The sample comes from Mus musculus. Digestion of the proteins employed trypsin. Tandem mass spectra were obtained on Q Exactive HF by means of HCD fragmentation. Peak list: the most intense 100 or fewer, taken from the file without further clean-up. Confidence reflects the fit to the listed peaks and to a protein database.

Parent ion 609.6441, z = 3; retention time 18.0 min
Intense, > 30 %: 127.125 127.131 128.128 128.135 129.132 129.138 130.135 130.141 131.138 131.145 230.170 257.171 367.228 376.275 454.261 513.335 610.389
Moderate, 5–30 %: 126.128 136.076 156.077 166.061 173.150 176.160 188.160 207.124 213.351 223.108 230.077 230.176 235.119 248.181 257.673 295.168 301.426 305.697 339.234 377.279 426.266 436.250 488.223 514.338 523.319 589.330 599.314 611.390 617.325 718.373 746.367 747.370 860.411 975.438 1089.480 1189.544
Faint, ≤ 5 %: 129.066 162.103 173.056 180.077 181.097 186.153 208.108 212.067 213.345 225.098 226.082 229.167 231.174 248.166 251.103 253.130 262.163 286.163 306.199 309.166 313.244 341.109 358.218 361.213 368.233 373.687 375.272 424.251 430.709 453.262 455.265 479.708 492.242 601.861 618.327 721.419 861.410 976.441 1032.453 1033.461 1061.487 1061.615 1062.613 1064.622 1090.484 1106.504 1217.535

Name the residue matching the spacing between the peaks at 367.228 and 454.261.
It works out to 87.033, which fits serine (S) (residue mass 87.032).

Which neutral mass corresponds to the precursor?
Neutral mass: 1825.910 Da; formula: (m/z − 1.00728) × 3.

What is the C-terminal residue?
Lysine, written K.

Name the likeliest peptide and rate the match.
(+229.16)-HSYENDGGQPHK(+229.16)
Confidence: 99%

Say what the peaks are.
y1 at 376.275 | tag ion at 230.170 | y2 at 513.335 | reporter ion at 128.128 | reporter ion at 131.145 | reporter ion at 127.131 | y2++ at 257.171 | reporter ion at 127.125 | reporter ion at 131.138 | b2 at 454.261 | reporter ion at 128.135 | reporter ion at 130.141 | reporter ion at 130.135 | reporter ion at 129.132 | b1 at 367.228 | reporter ion at 129.138 | int PH at 235.119 | imm Y at 136.076 | reporter ion at 126.128 | b4 at 746.367 | b3 at 617.325 | b6 at 975.438 | y1 isotope at 377.279 | y3++ at 305.697 | b8 at 1089.480 | a1 at 339.234 | b5 at 860.411 | int PH-CO at 207.124 | a3 at 589.330 | y2++ isotope at 257.673 | int ND at 230.077 | b2-H2O at 436.250 | a4 at 718.373 | y2 isotope at 514.338 | a2 at 426.266 | b3-H2O at 599.314 | int SY-CO at 223.108 | b4 isotope at 747.370 | a9 at 1189.544 | b6++ at 488.223 | b6 isotope at 976.441 | b6-NH3++ at 479.708 | b7 at 1032.453 | b4++ at 373.687 | b8 isotope at 1090.484 | b3 isotope at 618.327 | a8 at 1061.487 | b9 at 1217.535 | b3++ at 309.166 | y4-NH3++ at 361.213 | b1 isotope at 368.233 | tag ion isotope at 231.174 | y4-NH3 at 721.419 | b5++ at 430.709 | int DG at 173.056 | int SY at 251.103 | b2 isotope at 455.265 | y3++ isotope at 306.199 | b5 isotope at 861.410 | b7 isotope at 1033.461

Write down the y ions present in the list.
y1, y2 and y3.